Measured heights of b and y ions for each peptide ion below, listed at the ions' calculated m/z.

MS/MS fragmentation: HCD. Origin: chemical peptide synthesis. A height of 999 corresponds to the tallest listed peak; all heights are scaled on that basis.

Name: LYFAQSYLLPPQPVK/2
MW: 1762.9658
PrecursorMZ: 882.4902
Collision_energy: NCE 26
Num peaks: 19
147.113 20 y1
277.155 110 b2
343.234 130 y3
424.223 80 b3
495.260 40 b4
568.345 30 y5
623.319 40 b5
665.398 999 y6
710.351 40 b6
778.482 140 y7
873.414 30 b7
891.566 100 y8
986.498 70 b8
1054.630 80 y9
1099.582 70 b9
1141.662 110 y10
1269.720 50 y11
1340.757 30 y12
1487.826 20 y13

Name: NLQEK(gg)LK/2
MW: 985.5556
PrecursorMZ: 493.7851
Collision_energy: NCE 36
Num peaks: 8
147.113 759 y1
228.134 280 b2
260.197 290 y2
356.193 180 b3
502.335 440 y3
631.377 989 y4
759.436 999 y5
872.520 320 y6

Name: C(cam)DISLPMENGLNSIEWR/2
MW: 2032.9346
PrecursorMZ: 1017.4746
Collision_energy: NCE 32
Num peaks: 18
175.119 120 y1
276.065 969 b2
361.198 270 y2
389.149 290 b3
476.181 170 b4
490.241 120 y3
589.265 80 b5
603.325 40 y4
690.357 130 y5
723.346 80 y12^2
804.400 80 y6
917.484 30 y7
974.505 120 y8
1088.548 140 y9
1217.591 120 y10
1348.631 40 y11
1445.684 999 y12
1645.800 60 y14

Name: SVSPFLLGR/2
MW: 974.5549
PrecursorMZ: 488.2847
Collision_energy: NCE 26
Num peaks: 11
187.108 529 b2
232.140 80 y2
274.140 250 b3
303.192 50 y5^2
345.224 140 y3
351.719 839 y6^2
395.235 999 y7^2
458.309 150 y4
605.377 180 y5
702.430 599 y6
789.462 839 y7

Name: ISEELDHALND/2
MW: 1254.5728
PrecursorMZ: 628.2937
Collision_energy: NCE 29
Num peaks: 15
134.045 100 y1
201.123 619 b2
248.088 599 y2
448.211 110 b8^2
459.209 120 b4
561.775 70 b10^2
569.268 130 y5
684.295 220 y6
797.379 180 y7
824.378 110 b7
895.416 649 b8
926.421 260 y8
1008.500 490 b9
1055.464 569 y9
1142.496 999 y10

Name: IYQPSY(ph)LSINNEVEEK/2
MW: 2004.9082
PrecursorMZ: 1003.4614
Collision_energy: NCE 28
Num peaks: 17
147.113 102 y1
276.155 136 y2
277.155 525 b2
405.213 542 b3
502.266 17 b4
504.266 169 y4
633.309 85 y5
747.352 136 y6
832.328 68 b6
861.395 525 y7
865.388 85 y14^2
945.412 51 b7
974.479 220 y8
1061.511 627 y9
1174.595 440 y10
1417.625 136 y11
1601.709 999 y13

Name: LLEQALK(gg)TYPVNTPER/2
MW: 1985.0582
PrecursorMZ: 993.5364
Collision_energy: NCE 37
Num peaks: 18
175.119 170 y1
227.175 290 b2
304.162 20 y2
356.218 130 b3
401.214 260 y3
484.277 70 b4
502.262 110 y4
555.314 170 b5
616.305 110 y5
668.398 30 b6
715.373 60 y6
812.426 999 y7
975.489 549 y8
1076.537 909 y9
1318.675 569 y10
1431.759 330 y11
1502.796 220 y12
1630.855 40 y13

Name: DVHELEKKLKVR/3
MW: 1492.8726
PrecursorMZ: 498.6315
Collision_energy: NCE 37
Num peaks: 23
175.119 400 y1
215.103 30 b2
258.187 40 y4^2
274.187 130 y2
322.234 180 y5^2
352.162 320 b3
386.282 220 y6^2
402.282 529 y3
450.803 60 y7^2
481.204 270 b4
490.264 40 b8^2
507.345 160 y8^2
515.366 999 y4
546.806 10 b9^2
571.866 390 y9^2
594.288 90 b5
640.396 460 y10^2
643.461 430 y5
723.331 70 b6
771.556 130 y6
900.599 90 y7
1013.683 130 y8
1142.726 50 y9

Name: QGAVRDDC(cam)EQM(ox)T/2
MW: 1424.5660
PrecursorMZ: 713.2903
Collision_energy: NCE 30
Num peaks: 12
186.087 190 b2
257.124 180 b3
267.101 999 y2
395.159 150 y3
516.214 220 b9^2
580.243 529 b10^2
627.321 100 b6
653.761 290 b11^2
742.348 300 b7
902.378 210 b8
1031.421 869 b9
1159.480 799 b10

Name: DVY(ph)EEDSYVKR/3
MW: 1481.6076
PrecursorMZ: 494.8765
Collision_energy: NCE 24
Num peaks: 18
175.119 40 y1
215.103 90 b2
283.176 10 y4^2
303.214 30 y2
326.692 80 y5^2
384.206 40 y6^2
402.282 30 y3
448.727 70 y7^2
458.132 20 b3
513.249 110 y8^2
565.346 20 y4
587.175 10 b4
634.763 999 y9^2
652.378 30 y5
684.298 10 y10^2
767.405 20 y6
831.244 10 b6
896.447 20 y7

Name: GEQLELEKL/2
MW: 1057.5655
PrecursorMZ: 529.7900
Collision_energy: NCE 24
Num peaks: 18
132.102 250 y1
187.071 729 b2
260.197 629 y2
315.130 769 b3
316.187 10 y5^2
389.239 310 y3
428.214 220 b4
436.758 679 y7^2
464.243 130 b8^2
501.279 60 y8^2
502.324 470 y4
557.257 290 b5
631.366 819 y5
670.341 240 b6
744.450 999 y6
799.383 490 b7
872.509 839 y7
927.478 150 b8

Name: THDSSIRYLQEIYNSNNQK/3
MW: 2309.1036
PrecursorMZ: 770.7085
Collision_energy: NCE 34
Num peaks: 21
147.113 340 y1
239.114 999 b2
275.171 90 y2
354.141 240 b3
389.214 150 y3
399.199 70 b7^2
480.730 80 b8^2
537.272 70 b9^2
590.289 160 y5
601.302 210 b10^2
665.823 579 b11^2
704.332 150 y6
722.365 130 b12^2
867.396 230 y7
935.476 90 y15^2
978.992 170 y16^2
980.480 60 y8
1036.506 360 y17^2
1073.537 90 b9
1330.639 110 b11
1443.723 80 b12

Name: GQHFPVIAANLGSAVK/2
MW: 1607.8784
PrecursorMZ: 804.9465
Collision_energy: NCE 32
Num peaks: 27
147.113 50 y1
186.087 20 b2
246.181 40 y2
317.218 20 y3
323.146 999 b3
404.250 30 y4
461.272 90 y5
470.215 360 b4
518.272 20 b10^2
570.343 10 y12^2
574.356 70 y6
574.814 10 b11^2
643.877 10 y13^2
666.336 30 b6
688.399 80 y7
712.406 40 y14^2
759.436 90 y8
779.420 20 b7
830.473 140 y9
850.457 30 b8
921.494 20 b9
943.557 90 y10
1035.537 30 b10
1042.625 40 y11
1139.678 949 y12
1286.747 160 y13
1423.806 10 y14

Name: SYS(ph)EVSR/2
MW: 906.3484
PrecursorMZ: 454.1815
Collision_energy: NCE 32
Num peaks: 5
175.119 480 y1
251.103 150 b2
262.151 579 y2
361.219 999 y3
490.262 599 y4